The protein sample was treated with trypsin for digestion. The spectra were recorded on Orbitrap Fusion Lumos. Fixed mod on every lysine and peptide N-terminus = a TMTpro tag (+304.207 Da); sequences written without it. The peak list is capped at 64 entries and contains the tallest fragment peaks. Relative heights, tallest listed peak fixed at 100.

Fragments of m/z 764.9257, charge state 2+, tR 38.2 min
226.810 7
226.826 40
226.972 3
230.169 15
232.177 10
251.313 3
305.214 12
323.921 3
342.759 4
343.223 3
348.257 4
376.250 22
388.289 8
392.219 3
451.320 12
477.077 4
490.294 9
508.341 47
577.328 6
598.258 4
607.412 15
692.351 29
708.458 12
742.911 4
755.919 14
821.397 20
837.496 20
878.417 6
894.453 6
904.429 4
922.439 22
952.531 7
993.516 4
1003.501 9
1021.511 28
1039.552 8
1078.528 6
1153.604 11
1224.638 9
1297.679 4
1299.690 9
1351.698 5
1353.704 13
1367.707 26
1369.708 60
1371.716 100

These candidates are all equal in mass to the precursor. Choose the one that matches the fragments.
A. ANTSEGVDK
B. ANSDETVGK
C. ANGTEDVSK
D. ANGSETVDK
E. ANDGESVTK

Final answer: B, ANSDETVGK.

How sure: 0.99
Matched peaks:
508.34 y2
692.35 b4
1021.51 b7
922.44 b6
376.25 b1
821.40 b5
837.50 y5
607.41 y3
755.92 prec-H2O 2+
305.21 whole tag
708.46 y4
451.32 y1
1153.60 y8
490.29 b2
1003.50 b7-H2O
1039.55 y7
952.53 y6
1078.53 b8
894.45 a6
577.33 b3
993.52 a7
348.26 a1
904.43 b6-H2O